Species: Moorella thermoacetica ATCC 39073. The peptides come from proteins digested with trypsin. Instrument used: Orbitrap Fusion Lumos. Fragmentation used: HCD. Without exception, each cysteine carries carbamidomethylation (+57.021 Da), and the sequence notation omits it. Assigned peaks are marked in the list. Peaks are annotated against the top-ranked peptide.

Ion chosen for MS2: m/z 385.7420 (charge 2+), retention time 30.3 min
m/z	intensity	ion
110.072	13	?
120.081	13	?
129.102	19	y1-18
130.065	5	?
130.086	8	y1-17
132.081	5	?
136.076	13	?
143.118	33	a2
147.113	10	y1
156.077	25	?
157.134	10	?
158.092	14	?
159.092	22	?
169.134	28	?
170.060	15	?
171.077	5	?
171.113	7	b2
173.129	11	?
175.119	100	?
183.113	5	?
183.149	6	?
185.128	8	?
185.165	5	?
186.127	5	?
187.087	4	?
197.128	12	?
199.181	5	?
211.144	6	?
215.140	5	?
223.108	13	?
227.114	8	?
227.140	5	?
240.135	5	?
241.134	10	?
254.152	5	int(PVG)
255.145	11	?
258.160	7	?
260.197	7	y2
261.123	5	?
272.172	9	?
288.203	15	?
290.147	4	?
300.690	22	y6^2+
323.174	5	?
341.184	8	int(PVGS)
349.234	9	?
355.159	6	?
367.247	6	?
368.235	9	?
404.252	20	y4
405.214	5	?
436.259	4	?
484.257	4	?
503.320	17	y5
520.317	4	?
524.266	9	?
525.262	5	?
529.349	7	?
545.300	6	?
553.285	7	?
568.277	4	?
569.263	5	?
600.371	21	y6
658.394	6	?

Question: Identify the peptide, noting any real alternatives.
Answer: {"GLPVGSIK": "99%"}

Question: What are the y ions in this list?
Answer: y1, y2, y4, y5 and y6.

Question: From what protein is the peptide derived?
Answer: Citrate lyase (Moth_0400, Q2RLF5), residues 116 to 123.

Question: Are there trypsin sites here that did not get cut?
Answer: It has none.

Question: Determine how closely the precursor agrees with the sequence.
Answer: The calculated m/z equals 385.7422; accordingly, the error equals -0.4 ppm.